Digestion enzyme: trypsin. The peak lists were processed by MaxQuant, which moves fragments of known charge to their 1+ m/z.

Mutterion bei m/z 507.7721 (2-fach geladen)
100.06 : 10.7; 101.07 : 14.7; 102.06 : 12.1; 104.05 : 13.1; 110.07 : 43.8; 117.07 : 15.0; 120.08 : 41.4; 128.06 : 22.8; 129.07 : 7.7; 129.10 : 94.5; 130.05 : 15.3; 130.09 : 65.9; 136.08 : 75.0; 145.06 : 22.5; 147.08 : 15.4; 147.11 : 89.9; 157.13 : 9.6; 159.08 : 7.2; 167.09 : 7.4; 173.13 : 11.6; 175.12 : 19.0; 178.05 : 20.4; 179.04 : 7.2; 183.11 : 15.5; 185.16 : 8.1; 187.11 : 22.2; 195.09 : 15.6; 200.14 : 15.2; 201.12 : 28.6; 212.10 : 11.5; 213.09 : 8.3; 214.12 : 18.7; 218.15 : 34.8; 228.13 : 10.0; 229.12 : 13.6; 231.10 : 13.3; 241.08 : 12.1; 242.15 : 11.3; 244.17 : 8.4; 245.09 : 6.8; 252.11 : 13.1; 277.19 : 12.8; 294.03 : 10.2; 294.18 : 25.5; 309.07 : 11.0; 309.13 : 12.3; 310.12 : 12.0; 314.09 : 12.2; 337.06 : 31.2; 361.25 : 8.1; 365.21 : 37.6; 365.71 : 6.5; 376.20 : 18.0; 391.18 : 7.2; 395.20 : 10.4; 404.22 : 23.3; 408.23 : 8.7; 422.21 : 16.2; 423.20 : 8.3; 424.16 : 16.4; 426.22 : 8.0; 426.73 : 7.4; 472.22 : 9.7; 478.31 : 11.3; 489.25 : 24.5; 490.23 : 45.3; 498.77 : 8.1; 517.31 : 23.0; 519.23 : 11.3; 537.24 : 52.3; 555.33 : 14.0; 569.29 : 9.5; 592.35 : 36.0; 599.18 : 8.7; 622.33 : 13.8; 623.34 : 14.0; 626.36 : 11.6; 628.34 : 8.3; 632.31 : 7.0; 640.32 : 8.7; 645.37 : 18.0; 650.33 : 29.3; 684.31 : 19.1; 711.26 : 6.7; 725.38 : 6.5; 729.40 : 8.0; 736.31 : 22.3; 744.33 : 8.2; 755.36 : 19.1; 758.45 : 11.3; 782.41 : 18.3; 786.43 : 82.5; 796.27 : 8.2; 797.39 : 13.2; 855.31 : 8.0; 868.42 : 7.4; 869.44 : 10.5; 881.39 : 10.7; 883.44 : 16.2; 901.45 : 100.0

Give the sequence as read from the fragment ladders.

A precursor at m/z 507.7721 with charge 2+ means a neutral mass of 1013.530 Da.

Starting from water plus a proton (19.018), the y series reads from the C-terminus:
y1 147.11: +128.09 = K
y2 218.15: +71.04 = A
y3 365.21: +147.06 = F
y4 478.31: +113.10 = L/I
y5 592.35: +114.04 = N
y6 729.40: +137.05 = H
y7 786.43: +57.03 = G
y8 901.45: +115.02 = D
Step from the last y ion to MH+: 113.09 = L/I

With a proton (1.007) as the starting point, the b ladder from the N-terminus reads:
b2 229.12: +228.11 = tentatively D + L/I, or E + V, or M + P, order unknown
b4 423.20: +194.08 = tentatively G + H, order unknown
b5 537.24: +114.04 = N
b6 650.33: +113.09 = L/I
b7 797.39: +147.06 = F
b8 868.42: +71.03 = A
Step from the final b ion to the whole peptide (MH+ - H2O): 128.11 = K

Result: LDGHNIFAK, 1013.529 Da (calculated). The steps do not tell L from I, so the letters chosen there are not shown by the ladders.

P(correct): 0.99
Peak assignments:
y1 147.11
y2 218.15
y3 365.21
y4 478.31
y5 592.35
y6 729.40
y7 786.43
y8 901.45
b2 229.12
b4 423.20
b4(2+) 212.10
b5 537.24
b6 650.33
b7 797.39
b8 868.42
y1-18 129.10
y1-17 130.09
y2-18 200.14
y8-18 883.44
b5-18 519.23
b6-18 632.31
a2 201.12
a4 395.20
a6 622.33
precursor-18(2+) 498.77
int. GHN 309.13
int. DGH 310.12
int. GHNI 422.21
int. DGHN 424.16
immonium H 110.07
immonium F 120.08